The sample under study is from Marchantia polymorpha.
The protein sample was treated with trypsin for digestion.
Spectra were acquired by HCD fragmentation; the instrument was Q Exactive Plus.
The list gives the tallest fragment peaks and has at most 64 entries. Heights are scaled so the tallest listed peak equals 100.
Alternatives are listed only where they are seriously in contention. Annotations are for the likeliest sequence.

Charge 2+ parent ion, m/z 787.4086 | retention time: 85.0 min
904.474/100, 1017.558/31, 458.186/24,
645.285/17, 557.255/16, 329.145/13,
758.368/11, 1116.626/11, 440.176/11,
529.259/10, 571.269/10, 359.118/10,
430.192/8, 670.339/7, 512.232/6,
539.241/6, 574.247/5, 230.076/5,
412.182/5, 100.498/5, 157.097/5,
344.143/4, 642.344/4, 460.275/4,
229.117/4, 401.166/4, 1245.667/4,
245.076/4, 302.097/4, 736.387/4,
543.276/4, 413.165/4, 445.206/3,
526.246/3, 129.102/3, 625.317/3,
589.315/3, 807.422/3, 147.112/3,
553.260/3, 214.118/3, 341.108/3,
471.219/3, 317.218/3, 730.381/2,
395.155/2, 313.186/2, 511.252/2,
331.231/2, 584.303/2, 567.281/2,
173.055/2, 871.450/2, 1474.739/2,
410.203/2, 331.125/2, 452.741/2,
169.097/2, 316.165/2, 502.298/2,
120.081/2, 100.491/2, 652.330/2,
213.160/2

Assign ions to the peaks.
147.112 [y1+ +K], 331.231 [y3+ +AI], 460.275 [y4+ +E], 589.315 [y5+ +E], 736.387 [y6+ +F], 807.422 [y7+ +A], 904.474 [y8+ +P], 452.741 [y8++], 1017.558 [y9+ +I], 1116.626 [y10+ +V], 1245.667 [y11+ +E], 1474.739 [y14+ +GGD], 157.097 [b2+ +VG], 214.118 [b3+ +G], 329.145 [b4+ +D], 458.186 [b5+ +E], 557.255 [b6+ +V], 670.339 [b7+ +I], 440.176 [b5-H2O+], 539.241 [b6-H2O+], 652.330 [b7-H2O+], 129.102 [a2+], 430.192 [a5+], 529.259 [a6+], 642.344 [a7+], 169.097 [int. PA], 173.055 [int. GD], 213.160 [int. VI], 229.117 [int. EV], 230.076 [int. GGD], 245.076 [int. DE], 302.097 [int. GDE], 316.165 [int. PAF], 344.143 [int. DEV], 359.118 [int. GGDE], 401.166 [int. GDEV], 445.206 [int. PAFE], 574.247 [int. PAFEE], 645.285 [int. PAFEEA], 120.081 [immonium F]

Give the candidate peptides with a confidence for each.
VGGDEVIPAFEEAIK - 99%

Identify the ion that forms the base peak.
m/z 904.474 is assigned as y8+, that is, the last 8 residues (PAFEEAIK), charge 1+.

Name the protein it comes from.
peptidylprolyl isomerase (AXG93_2899s1200, A0A176VCR8), residues 226 to 240; the same sequence is also encoded elsewhere (other genes: 1).

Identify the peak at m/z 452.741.
It is y8++ at m/z 452.741: the last 8 residues (PAFEEAIK), charge 2+.